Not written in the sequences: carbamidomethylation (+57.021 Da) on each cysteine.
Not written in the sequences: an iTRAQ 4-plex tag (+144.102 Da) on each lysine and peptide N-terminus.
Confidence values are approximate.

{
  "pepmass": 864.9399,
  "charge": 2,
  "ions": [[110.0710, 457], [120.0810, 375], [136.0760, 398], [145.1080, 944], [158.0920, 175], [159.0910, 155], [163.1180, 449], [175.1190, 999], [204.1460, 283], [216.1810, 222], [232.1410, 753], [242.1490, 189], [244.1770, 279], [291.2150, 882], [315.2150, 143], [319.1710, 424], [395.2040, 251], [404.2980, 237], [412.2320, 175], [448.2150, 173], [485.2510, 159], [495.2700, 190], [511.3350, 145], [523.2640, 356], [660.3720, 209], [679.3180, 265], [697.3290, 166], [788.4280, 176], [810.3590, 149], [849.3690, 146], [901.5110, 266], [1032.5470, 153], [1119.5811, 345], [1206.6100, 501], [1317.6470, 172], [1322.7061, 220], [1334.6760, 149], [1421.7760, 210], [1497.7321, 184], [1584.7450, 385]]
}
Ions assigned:
- 136.0760: immonium Y
- 145.1080: cleaved tag
- 158.0920: y1-17
- 175.1190: y1
- 204.1460: a1
- 232.1410: b1
- 242.1490: internal LQ
- 319.1710: y3
- 395.2040: b2
- 448.2150: y4
- 495.2700: a3
- 523.2640: b3
- 660.3720: y6
- 679.3180: b5-18
- 697.3290: b5
- 788.4280: y7
- 810.3590: b6-18
- 901.5110: y8
- 1032.5470: y9
- 1119.5811: y10
- 1206.6100: y11
- 1317.6470: y12-17
- 1334.6760: y12
- 1497.7321: b12
Putative peptide: SYQSSMLQLVESGR
Confidence in the match: 99%
Calculated monoisotopic mass: 1727.8634 Da | Precursor mass error: +1.1 ppm | Explained intensity: 63% | Protein: Phospholipase B1, membrane-associated (Plb1, Q3TTY0) | Protein positions: 954-967 | Residues whose order the peaks leave open: L9-V10

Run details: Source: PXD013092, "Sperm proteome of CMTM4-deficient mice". In terms of species, the sample is from Mus musculus. Peptides were produced with trypsin as the protease. What were the spectra measured on? Q Exactive.